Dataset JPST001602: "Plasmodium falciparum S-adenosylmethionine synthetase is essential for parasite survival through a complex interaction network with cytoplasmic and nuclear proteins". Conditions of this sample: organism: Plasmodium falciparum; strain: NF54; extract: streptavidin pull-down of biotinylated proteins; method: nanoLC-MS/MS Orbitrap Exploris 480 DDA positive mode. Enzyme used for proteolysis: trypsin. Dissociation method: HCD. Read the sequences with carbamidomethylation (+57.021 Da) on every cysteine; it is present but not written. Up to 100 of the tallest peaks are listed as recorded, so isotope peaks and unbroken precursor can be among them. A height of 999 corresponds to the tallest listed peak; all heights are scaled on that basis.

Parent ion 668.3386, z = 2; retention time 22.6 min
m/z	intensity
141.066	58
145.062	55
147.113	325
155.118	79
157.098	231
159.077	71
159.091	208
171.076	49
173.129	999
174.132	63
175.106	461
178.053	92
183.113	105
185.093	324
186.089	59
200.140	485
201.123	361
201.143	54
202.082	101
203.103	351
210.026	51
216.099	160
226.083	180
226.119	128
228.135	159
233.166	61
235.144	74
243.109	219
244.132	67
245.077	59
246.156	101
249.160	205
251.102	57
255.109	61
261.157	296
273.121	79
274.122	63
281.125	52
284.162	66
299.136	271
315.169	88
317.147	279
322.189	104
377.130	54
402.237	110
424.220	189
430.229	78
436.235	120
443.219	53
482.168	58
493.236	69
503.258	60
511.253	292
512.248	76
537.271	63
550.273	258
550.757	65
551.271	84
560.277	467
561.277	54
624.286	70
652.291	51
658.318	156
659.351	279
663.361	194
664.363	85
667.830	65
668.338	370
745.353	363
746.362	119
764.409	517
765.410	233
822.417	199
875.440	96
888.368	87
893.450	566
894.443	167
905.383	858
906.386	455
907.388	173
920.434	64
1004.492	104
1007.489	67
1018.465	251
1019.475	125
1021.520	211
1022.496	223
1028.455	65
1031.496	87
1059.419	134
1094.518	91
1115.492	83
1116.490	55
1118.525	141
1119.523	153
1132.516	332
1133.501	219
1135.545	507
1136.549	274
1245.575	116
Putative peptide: TVNQETLNNFR
Estimated probability: 0.99
Other contenders: none close
Explained intensity: 33% | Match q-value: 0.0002 | Neutral mass: 1334.663 Da | Residues whose order the peaks leave open: T1-V2, F10-R11
Ions assigned: y2+ +FR at 322.189 | y3+ +N at 436.235 | y4+ +N at 550.273 | y5+ +L at 663.361 | y6+ +T at 764.409 | y7+ +E at 893.450 | y8+ +Q at 1021.520 | y8++ at 511.253 | y9+ +N at 1135.545 | b2+ +TV at 201.123 | b3+ +N at 315.169 | b4+ +Q at 443.219 | y7-H2O+ at 875.440 | y8-NH3+ at 1004.492 | y9-NH3+ at 1118.525 | b2-H2O+ at 183.113 | a2+ at 173.129 | parent++ at 668.338 | a2+ isotope at 174.132 | y5+ isotope at 664.363 | y6+ isotope at 765.410 | y9-NH3+ isotope at 1119.523 | y9+ isotope at 1136.549
Looks chimeric with: TTNICSFSYNK (2+), giving y1+ at 147.113 | b2+ at 203.103 | y2+ at 261.157 | b3+ at 317.147 | y3+ at 424.220 | b4+ at 430.229 | y5+ at 658.318 | y6+ at 745.353 | y7+ at 905.383 | y8+ at 1018.465 | y9+ at 1132.516